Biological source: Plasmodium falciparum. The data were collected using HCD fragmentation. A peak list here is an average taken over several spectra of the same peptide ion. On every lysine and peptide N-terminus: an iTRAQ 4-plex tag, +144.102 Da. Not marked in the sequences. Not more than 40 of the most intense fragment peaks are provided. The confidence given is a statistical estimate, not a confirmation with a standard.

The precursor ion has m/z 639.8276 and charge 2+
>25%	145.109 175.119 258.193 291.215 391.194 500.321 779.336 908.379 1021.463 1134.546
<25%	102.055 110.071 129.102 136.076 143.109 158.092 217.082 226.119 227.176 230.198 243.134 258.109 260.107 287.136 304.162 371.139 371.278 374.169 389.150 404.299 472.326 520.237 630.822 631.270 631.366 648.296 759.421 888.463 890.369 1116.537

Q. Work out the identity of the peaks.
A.
175.119 → y(1) +R
304.162 → y(2) +E
391.194 → y(3) +S
520.237 → y(4) +E
648.296 → y(5) +Q
779.336 → y(6) +M
908.379 → y(7) +E
1021.463 → y(8) +L
258.193 → b(1) +L
371.278 → b(2) +L
500.321 → b(3) +E
631.366 → b(4) +M
759.421 → b(5) +Q
888.463 → b(6) +E
158.092 → y(1)-NH3
287.136 → y(2)-NH3
374.169 → y(3)-NH3
631.270 → y(5)-NH3
890.369 → y(7)-H2O
230.198 → a(1)
472.326 → a(3)
630.822 → parent-H2O^2+
217.082 → internal ES
243.134 → internal LE
258.109 → internal QE
260.107 → internal MQ
371.139 → internal EMQ-H2O
389.150 → internal EMQ
102.055 → immonium E
145.109 → cleaved tag

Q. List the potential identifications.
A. LLEMQESER, 99%